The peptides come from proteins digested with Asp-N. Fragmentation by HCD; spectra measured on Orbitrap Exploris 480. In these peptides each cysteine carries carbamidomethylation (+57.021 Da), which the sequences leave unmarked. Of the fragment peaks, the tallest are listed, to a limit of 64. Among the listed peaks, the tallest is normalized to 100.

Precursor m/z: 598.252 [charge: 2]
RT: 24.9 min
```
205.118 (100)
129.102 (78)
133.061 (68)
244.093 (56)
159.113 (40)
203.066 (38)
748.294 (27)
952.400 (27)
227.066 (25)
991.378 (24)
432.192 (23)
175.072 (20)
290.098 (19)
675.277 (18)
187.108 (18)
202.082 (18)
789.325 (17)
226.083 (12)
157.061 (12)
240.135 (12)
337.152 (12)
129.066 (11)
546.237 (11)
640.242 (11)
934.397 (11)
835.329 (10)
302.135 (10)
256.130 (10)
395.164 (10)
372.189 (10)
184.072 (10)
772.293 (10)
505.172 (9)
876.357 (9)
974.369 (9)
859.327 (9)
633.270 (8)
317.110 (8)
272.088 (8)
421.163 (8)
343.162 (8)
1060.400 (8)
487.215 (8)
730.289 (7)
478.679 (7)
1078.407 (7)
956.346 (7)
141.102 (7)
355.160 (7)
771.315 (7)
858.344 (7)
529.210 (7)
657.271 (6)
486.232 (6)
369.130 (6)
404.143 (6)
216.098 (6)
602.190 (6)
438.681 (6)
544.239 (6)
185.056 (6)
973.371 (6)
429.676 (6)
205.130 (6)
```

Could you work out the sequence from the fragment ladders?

Precursor record: m/z 598.252 | charge 2+ | neutral mass 1194.489 Da.

Reading from the N-terminal end, the b series starts at a proton (1.007):
b2 244.093: +243.086 = a gap, perhaps D + Q, or E + N, or G + W
b3 372.189: +128.096 = K
b4 487.215: +115.026 = maybe D
b5 544.239: +57.024 = G
b6 675.277: +131.038 = M
b7 789.325: +114.048 = N
b8 876.357: +87.032 = S
b9 991.378: +115.021 = D
b10 1078.407: +87.029 = S
MH+ minus water minus the last b ion: 99.08 = V

Partial sequence: [243.086]K[115.026]GMNSDSV.

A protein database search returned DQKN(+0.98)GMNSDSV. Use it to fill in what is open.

243.086 = DQ (calculated 243.086)
115.026 = N(+0.98) (calculated 115.027)
Whole peptide: calculated 1194.482 Da, measured 1194.489.

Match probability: 98%
Marked peaks: [(205.118, "y2"), (952.400, "y9"), (244.093, "b2"), (372.189, "b3"), (487.215, "b4"), (544.239, "b5"), (675.277, "b6"), (789.325, "b7"), (395.164, "b7++"), (876.357, "b8"), (438.681, "b8++"), (991.378, "b9"), (1078.407, "b10"), (187.108, "y2-H2O"), (302.135, "y3-H2O"), (934.397, "y9-H2O"), (226.083, "b2-H2O"), (227.066, "b2-NH3"), (355.160, "b3-NH3"), (657.271, "b6-H2O"), (771.315, "b7-H2O"), (772.293, "b7-NH3"), (858.344, "b8-H2O"), (859.327, "b8-NH3"), (429.676, "b8-H2O++"), (973.371, "b9-H2O"), (1060.400, "b10-H2O"), (216.098, "a2"), (175.072, "int SD-CO"), (184.072, "int NS-H2O"), (185.056, "int SD-H2O"), (202.082, "int NS"), (203.066, "int SD"), (272.088, "int SDS-H2O"), (290.098, "int SDS"), (317.110, "int NSD"), (404.143, "int NSDS"), (432.192, "int KN(+0.98)GM")]